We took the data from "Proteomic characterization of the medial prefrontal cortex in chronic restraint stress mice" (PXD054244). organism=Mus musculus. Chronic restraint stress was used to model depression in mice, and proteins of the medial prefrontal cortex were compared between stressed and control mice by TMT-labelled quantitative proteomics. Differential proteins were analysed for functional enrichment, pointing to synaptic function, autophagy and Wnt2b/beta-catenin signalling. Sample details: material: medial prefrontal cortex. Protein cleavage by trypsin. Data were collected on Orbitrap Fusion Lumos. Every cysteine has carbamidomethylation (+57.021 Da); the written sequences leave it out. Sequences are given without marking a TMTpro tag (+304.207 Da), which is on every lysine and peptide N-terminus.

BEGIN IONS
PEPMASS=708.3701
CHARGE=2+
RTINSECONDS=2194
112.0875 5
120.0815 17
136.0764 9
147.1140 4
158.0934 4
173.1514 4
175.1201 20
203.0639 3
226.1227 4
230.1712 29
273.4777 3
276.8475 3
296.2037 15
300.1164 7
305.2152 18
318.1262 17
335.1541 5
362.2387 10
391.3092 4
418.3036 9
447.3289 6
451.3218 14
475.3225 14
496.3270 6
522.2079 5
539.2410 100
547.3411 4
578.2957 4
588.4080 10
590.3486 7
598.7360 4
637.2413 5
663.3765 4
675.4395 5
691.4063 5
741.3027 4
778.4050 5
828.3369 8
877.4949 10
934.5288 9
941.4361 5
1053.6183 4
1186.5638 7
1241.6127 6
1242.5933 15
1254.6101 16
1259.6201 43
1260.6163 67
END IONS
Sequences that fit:
1. GLISSDGFCR	secure
Mods: only the fixed ones
Chemical formula: C54[13C]7H99N15[15N]2O19S
Mass error: +4.0 ppm
Share of listed intensity explained: 47%
Cleavages seen: 8 of 9
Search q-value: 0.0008
From protein: 1-phosphatidylinositol 4,5-bisphosphate phosphodiesterase (Plcb4, Q91UZ1)
Protein positions: 285-294
Protein's organism: Mus musculus
Neutral mass: 1414.726 Da
Ions assigned: {"112.0875": "R-NH3 immonium", "120.0815": "F immonium", "158.0934": "y1-NH3", "175.1201": "y1", "305.2152": "cleaved tag", "318.1262": "y2-NH3", "335.1541": "y2", "362.2387": "b1", "447.3289": "a2", "475.3225": "b2", "539.2410": "y4", "588.4080": "b3", "637.2413": "y5-NH3", "675.4395": "b4", "741.3027": "y6", "828.3369": "y7", "877.4949": "b6", "934.5288": "b7", "1241.6127": "b9"}